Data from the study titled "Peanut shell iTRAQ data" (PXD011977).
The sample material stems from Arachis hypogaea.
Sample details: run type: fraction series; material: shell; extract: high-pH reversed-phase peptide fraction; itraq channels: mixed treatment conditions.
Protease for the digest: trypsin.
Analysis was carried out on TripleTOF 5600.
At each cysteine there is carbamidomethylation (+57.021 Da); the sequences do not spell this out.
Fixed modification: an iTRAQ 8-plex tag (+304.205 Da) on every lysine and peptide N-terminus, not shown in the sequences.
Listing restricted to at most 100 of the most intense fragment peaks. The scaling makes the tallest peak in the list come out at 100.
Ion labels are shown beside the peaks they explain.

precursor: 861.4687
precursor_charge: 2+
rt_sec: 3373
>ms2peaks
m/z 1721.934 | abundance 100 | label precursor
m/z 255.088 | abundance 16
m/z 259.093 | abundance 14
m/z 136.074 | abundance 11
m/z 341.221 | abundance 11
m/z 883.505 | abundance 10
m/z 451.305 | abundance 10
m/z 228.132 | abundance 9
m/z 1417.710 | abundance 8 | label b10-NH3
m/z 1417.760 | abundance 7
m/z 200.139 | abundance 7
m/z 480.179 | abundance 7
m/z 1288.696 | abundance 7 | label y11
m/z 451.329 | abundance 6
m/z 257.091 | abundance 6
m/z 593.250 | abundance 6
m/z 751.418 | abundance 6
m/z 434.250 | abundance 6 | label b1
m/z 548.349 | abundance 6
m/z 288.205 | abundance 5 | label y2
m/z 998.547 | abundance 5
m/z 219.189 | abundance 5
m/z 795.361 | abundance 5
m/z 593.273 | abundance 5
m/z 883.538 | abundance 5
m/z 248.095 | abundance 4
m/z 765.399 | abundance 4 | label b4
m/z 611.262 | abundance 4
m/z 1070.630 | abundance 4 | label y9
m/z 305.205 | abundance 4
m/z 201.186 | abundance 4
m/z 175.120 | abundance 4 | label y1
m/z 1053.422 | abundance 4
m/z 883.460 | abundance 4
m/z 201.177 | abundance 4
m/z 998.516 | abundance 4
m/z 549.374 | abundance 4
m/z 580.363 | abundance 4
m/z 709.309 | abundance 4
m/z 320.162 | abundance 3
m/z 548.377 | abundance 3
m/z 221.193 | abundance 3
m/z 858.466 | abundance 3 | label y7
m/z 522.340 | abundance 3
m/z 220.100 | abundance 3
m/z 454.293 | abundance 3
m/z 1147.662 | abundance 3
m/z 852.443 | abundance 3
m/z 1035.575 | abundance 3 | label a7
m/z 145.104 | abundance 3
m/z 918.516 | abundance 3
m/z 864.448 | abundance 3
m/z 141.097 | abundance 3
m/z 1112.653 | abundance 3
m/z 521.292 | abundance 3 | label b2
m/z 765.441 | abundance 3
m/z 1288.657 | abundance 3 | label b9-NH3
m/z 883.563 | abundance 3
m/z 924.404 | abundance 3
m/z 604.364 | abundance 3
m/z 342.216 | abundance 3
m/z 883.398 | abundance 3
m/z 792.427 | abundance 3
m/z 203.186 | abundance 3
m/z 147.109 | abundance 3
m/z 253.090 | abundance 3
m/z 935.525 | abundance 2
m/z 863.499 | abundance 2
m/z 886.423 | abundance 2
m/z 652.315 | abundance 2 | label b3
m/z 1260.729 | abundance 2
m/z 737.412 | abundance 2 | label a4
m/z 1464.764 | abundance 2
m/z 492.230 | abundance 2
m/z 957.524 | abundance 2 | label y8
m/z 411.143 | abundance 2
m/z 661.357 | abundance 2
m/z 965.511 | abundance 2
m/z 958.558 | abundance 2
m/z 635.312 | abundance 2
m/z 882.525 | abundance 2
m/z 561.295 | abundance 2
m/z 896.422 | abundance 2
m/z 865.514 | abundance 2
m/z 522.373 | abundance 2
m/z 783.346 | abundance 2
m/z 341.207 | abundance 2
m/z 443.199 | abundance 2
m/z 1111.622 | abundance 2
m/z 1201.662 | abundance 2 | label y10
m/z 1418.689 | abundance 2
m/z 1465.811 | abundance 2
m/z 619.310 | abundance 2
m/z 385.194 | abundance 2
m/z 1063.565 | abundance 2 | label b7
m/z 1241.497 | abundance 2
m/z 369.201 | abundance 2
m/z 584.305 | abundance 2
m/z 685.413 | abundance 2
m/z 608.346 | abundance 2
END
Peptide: ESMLVQALEELR [fairly high]
Modified residues: only the fixed ones
Molecular formula: C67[13C]7H128N19[15N]O24S
Precursor error: -6.3 ppm
Explained intensity: 33%
Backbone bonds with an ion: 8 of 11
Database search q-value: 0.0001
Measured neutral mass: 1720.923 Da